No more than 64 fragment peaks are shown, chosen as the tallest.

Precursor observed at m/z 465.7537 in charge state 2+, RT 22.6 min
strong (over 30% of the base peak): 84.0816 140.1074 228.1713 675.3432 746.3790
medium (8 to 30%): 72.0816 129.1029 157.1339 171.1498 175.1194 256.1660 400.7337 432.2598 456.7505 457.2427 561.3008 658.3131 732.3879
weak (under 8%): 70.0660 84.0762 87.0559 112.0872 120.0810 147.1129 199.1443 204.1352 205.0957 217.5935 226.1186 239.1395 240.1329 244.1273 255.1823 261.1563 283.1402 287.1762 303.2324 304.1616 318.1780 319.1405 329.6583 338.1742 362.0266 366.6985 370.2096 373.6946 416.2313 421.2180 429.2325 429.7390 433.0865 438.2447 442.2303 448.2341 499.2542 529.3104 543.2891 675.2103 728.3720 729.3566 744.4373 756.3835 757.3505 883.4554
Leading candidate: K(+56.03)ANEKER
Chance of being right: 0.85
Modified residues: propionylation on K1
Calculated monoisotopic mass: 929.4930 Da
Mass error: -0.2 ppm
Matched intensity: 56%
Bonds covered: 6 of 6
Organism: Homo sapiens
Assigned peaks:
84.0816	imm(K-NH3)
87.0559	imm(N)
112.0872	imm(R-NH3)
157.1339	a1
175.1194	y1
228.1713	a2
239.1395	b2-NH3
256.1660	b2
304.1616	y2
329.6583	y5-NH3 2+
338.1742	y5 2+
370.2096	b3
373.6946	y6 2+
432.2598	y3
456.7505	precursor-H2O 2+
457.2427	precursor-NH3 2+
499.2542	b4
543.2891	y4-H2O
561.3008	y4
658.3131	y5-NH3
675.3432	y5
728.3720	y6-H2O
729.3566	y6-NH3
746.3790	y6
756.3835	b6

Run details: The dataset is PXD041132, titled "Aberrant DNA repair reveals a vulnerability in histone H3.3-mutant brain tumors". The sample analysed here came from Homo sapiens. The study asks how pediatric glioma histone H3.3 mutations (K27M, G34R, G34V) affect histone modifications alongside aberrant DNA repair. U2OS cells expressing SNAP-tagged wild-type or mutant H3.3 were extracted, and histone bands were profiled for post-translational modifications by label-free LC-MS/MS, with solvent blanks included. Sample conditions: strain: U2OS; material: cells (histone gel bands from total extract). The peptides come from proteins digested with trypsin. Fragmentation by HCD; spectra measured on Q Exactive HF.